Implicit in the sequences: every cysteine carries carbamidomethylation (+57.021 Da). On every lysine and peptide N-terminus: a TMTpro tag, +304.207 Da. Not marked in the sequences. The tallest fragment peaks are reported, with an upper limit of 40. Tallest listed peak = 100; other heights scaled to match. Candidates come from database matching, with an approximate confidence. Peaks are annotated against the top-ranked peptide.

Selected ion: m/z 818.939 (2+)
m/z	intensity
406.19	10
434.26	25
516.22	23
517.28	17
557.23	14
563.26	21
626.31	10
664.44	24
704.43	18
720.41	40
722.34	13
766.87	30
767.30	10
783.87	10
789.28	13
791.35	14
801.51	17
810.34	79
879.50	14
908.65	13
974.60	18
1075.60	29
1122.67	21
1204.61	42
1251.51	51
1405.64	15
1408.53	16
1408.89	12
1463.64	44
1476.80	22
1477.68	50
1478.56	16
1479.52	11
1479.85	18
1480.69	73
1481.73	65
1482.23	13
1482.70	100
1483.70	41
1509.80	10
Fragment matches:
y4	516.22
b1 +E	434.26
b2 +E	563.26
b3 +T	664.44
b6 +GAS	879.50
b7-H2O	974.60
a1	406.19
precursor-H2O(2+)	810.34
Peptide: EETGASLEEIVR 0.90
Mods: only the fixed ones; Molecular formula: C63[13C]7H118N16[15N]2O26; Theoretical neutral mass: 1635.8640 Da; Matched intensity: 20%; Bond coverage: 5 of 11; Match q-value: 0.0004; Species: Streptomyces formicae; Precursor neutral mass: 1635.863 Da; Order taken from the database: G4-S6, L7-E8, E9-R12

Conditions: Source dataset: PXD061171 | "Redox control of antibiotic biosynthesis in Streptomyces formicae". The analysed material came from Streptomyces formicae. Recorded for this sample: material: whole-cell biomass; medium: SFM agar; time: 5 days growth. Peptides were produced with trypsin as the protease. Instrument used: Orbitrap Eclipse. Fragmentation used: CID. Fragments were measured at unit resolution, so match them within 0.5 m/z.